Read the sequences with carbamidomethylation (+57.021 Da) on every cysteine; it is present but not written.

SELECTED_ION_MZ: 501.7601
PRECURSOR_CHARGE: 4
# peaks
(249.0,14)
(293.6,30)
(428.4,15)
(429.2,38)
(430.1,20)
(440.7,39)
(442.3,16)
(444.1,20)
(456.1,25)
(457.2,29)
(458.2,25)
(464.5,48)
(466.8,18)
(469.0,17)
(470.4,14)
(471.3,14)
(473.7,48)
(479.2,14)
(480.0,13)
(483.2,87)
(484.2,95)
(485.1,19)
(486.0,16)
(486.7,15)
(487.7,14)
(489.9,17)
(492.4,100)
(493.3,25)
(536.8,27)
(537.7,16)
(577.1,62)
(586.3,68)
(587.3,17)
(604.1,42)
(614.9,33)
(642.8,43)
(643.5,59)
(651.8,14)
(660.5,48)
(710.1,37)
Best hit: YLKEGEPDHHIVPNVEK
Probability correct: 90%
Other possibilities: n/a
PTMs: none; Molecular formula: C90H138N24O28; Error: +0.0 ppm; Explained intensity: 38%; Backbone bonds with an ion: 5 of 16; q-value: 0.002; Source protein: PDZ domain-containing protein 8 (Pdzd8, B9EJ80); Residues: 788-804; Order not fixed by the main ion series: Y1-E6, P7-D8, P13-K17
Annotation: 429.2 [y11^3+] | 440.7 [b11^3+] | 466.8 [b8^2+] | 471.3 [y4-18] | 473.7 [b12^3+] | 536.8 [y9^2+] | 577.1 [b15^3+ or y15^3+] | 586.3 [y5] | 587.3 [y5 13C] | 604.1 [b10^2+] | 642.8 [y11^2+] | 660.5 [b11^2+] | 710.1 [b12^2+]

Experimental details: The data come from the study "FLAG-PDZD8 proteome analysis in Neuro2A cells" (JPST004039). organism=Mus musculus. Sample conditions: strain: Neuro2A; material: cells; extract: anti-FLAG immunoprecipitate. The protease used was trypsin. Mass spectrometer: LTQ Orbitrap. The fragment scans are low resolution (about ±0.5 m/z).